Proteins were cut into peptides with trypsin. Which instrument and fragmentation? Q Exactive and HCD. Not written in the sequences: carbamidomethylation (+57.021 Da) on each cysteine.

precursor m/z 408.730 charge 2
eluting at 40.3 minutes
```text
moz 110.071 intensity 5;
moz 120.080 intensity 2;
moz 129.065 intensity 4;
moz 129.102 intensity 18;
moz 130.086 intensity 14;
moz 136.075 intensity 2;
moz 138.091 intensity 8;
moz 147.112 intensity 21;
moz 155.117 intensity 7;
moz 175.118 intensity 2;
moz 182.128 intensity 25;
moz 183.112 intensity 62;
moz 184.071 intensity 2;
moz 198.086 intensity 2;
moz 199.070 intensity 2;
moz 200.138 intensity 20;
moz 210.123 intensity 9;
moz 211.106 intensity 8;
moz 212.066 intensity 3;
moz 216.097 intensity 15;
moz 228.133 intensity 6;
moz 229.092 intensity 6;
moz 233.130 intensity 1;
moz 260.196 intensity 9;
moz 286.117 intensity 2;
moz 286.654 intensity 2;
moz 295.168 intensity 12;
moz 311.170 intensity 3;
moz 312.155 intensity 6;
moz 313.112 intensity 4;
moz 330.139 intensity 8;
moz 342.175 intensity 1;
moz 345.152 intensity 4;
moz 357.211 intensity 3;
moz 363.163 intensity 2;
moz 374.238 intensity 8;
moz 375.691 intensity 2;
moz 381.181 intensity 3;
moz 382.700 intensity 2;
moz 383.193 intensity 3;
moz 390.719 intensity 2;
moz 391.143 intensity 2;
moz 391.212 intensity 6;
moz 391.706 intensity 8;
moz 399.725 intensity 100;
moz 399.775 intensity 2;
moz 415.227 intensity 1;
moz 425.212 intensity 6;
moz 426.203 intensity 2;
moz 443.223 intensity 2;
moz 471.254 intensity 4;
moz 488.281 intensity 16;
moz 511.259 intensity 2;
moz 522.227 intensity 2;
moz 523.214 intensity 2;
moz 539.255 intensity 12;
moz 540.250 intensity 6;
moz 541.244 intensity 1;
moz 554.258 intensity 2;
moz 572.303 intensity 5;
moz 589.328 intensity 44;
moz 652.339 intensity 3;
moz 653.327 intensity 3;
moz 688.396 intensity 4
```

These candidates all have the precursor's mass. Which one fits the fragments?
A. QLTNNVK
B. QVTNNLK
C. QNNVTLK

It's B: QVTNNLK. The b and y ions that match come to 2 for A, 9 for B and 3 for C.

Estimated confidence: 0.99
What each peak is: 129.102 = y1-H2O+ | 130.086 = y1-NH3+ | 147.112 = y1+ | 198.086 = TN-H2O internal | 200.138 = a2+ | 210.123 = b2-H2O+ | 211.106 = b2-NH3+ | 216.097 = TN internal | 228.133 = b2+ | 229.092 = NN internal | 260.196 = y2+ | 286.654 = y5-NH3++ | 295.168 = y5++ | 311.170 = b3-H2O+ | 312.155 = b3-NH3+ | 330.139 = TNN internal | 342.175 = NNL internal | 357.211 = y3-NH3+ | 374.238 = y3+ | 399.725 = precursor-H2O++ | 415.227 = a4+ | 425.212 = b4-H2O+ | 443.223 = b4+ | 471.254 = y4-NH3+ | 488.281 = y4+ | 539.255 = b5-H2O+ | 572.303 = y5-NH3+ | 589.328 = y5+ | 652.339 = b6-H2O+ | 653.327 = b6-NH3+ | 688.396 = y6+